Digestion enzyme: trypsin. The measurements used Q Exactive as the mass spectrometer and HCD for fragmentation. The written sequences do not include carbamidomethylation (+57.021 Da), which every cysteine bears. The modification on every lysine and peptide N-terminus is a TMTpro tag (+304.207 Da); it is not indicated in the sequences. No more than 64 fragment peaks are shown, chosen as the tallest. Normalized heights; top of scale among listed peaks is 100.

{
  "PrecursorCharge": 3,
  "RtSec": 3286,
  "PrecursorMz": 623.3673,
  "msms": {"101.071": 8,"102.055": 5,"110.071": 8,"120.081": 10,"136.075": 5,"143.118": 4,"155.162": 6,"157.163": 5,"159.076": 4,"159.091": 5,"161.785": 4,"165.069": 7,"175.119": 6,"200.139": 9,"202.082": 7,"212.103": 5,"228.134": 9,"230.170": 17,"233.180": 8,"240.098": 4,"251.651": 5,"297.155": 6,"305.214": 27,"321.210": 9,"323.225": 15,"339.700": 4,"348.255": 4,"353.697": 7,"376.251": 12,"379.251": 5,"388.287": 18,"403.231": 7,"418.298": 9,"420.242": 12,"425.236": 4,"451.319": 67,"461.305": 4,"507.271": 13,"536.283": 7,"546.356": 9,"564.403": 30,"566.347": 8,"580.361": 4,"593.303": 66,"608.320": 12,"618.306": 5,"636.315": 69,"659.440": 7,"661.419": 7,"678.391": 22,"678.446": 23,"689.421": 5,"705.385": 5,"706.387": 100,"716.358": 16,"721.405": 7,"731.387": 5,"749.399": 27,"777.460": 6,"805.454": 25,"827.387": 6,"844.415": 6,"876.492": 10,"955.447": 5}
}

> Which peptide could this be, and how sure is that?
ACGLVASNLNLK - near certain

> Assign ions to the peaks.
[(159.076, "int(AS)"), (200.139, "int(NL-28)"), (202.082, "int(SN)"), (228.134, "int(NL)"), (305.214, "whole tag"), (348.255, "a1"), (376.251, "b1"), (451.319, "y1"), (536.283, "b2"), (564.403, "y2"), (593.303, "b3"), (661.419, "y3-17"), (678.391, "a4"), (678.446, "y3"), (706.387, "b4"), (777.460, "a5"), (805.454, "b5"), (876.492, "b6")]

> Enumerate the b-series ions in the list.
b1, b2, b3, b4, b5 and b6.

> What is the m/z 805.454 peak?
m/z 805.454 is assigned as b5, that is, the first 5 residues (ACGLV), charge 1+.